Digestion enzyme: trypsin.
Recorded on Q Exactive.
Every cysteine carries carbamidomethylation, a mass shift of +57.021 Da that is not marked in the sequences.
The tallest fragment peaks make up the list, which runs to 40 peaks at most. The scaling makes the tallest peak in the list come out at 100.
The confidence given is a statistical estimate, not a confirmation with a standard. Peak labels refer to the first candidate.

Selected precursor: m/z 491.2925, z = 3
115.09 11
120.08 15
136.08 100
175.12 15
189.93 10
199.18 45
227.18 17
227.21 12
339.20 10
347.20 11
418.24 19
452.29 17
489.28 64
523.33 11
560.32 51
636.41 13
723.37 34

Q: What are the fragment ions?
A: 175.12 [y_1], 347.20 [y_3], 418.24 [y_4], 489.28 [y_5], 560.32 [y_6], 723.37 [y_7], 227.18 [b_2], 636.41 [b_7], 199.18 [a_2], 339.20 [internal APLG], 452.29 [internal PLGAL], 136.08 [imm Y]

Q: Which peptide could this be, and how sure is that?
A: LLAPLGALYAAATAR
Certainty: 0.99

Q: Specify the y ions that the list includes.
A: y1, y3, y4, y5, y6 and y7.